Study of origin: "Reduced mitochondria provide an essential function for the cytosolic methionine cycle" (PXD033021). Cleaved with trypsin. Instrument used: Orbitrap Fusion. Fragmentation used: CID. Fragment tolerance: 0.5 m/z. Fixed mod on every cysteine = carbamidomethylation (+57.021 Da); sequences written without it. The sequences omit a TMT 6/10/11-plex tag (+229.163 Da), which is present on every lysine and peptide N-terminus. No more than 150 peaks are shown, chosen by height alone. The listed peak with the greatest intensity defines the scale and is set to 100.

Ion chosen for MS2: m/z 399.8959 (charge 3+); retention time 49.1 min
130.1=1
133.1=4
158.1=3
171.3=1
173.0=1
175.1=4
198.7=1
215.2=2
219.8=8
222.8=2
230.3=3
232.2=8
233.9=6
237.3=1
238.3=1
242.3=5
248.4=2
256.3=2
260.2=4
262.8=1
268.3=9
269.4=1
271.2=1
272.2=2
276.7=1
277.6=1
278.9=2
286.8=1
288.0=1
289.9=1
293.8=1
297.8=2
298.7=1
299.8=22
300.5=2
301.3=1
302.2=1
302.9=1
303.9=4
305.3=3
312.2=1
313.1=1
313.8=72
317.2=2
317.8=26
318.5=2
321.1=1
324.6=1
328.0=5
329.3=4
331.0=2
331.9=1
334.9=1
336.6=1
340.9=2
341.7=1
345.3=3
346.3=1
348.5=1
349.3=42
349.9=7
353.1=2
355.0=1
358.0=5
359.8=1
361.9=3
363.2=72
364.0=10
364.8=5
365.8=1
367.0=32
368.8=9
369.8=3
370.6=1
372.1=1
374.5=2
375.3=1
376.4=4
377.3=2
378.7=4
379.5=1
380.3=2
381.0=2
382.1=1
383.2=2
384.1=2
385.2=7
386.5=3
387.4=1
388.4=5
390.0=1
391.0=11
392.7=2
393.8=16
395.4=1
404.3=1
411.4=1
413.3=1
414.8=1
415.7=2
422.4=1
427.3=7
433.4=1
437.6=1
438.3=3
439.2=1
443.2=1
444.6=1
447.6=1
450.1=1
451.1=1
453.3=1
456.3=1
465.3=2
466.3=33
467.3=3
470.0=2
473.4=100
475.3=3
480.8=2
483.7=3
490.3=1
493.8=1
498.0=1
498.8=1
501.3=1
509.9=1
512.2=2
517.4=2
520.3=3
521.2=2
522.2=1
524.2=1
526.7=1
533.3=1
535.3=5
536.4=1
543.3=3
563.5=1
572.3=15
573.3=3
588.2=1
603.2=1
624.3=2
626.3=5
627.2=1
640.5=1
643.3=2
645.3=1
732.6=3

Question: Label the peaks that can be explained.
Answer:
| m/z | ion |
|---|---|
| 175.1 | y1 |
| 232.2 | y2 |
| 313.8 | b3 2+ |
| 329.3 | b1 |
| 345.3 | y3 |
| 363.2 | b4 2+ |
| 367.0 | y7 2+ |
| 393.8 | prec-H2O 3+ |
| 438.3 | a2 |
| 466.3 | b2 |
| 467.3 | b2 isotope |
| 473.4 | y5 |
| 572.3 | y6 |
| 573.3 | y6 isotope |
| 626.3 | b3 |
| 627.2 | b3 isotope |

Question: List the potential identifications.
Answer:
#1 VHCVAGLGR | 99%